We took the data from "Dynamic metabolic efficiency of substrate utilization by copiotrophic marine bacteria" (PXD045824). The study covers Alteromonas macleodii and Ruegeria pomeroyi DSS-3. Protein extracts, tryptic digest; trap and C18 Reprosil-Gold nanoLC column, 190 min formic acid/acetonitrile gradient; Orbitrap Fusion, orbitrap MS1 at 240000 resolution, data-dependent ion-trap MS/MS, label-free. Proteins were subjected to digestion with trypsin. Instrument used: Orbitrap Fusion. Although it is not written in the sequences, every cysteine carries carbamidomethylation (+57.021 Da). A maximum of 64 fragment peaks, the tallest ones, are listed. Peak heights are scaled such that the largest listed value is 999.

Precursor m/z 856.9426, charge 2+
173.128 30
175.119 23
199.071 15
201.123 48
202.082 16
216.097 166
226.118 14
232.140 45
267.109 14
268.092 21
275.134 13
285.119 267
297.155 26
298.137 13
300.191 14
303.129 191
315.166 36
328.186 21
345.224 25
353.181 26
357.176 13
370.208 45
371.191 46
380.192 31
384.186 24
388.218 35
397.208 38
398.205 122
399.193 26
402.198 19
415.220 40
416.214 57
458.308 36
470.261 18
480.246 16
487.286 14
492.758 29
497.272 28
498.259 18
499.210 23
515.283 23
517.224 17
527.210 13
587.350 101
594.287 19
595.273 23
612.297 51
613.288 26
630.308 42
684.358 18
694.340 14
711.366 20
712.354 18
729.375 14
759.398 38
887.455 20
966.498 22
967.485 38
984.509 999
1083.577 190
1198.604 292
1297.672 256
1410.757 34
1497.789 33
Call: TNSIVDVPQGDELLGR
How sure: 99%
Other possibilities: none
Mods: none; Formula: C72H121N21O27; Calculated mass: 1711.8741 Da; Precursor error: -2.0 ppm; Bond coverage: 13 of 15; Protein match: ATP synthase subunit alpha (atpA, Q5LNN9); Protein positions: 91-106; Order taken from the database: T1-N2, G10-D11
Identified fragments: internal-SI-28 = 173.128 | y1 = 175.119 | b2-17 = 199.071 | internal-SI = 201.123 | internal-NS = 202.082 | b2 = 216.097 | internal-PQ = 226.118 | y2 = 232.140 | a3 = 275.134 | b3-18 = 285.119 | internal-NSI-18 = 297.155 | internal-SIV = 300.191 | b3 = 303.129 | internal-NSI = 315.166 | internal-IVD = 328.186 | y3 = 345.224 | a4 = 388.218 | b4-18 = 398.205 | internal-SIVD = 415.220 | b4 = 416.214 | y4 = 458.308 | a5 = 487.286 | y9(2+) = 492.758 | b5-18 = 497.272 | b5-17 = 498.259 | b5 = 515.283 | internal-PQGDE = 527.210 | y5 = 587.350 | b6-18 = 612.297 | b6-17 = 613.288 | b6 = 630.308 | b7-18 = 711.366 | b7-17 = 712.354 | b7 = 729.375 | y7 = 759.398 | y8 = 887.455 | y9-18 = 966.498 | y9-17 = 967.485 | y9 = 984.509 | y10 = 1083.577 | y11 = 1198.604 | y12 = 1297.672 | y13 = 1410.757 | y14 = 1497.789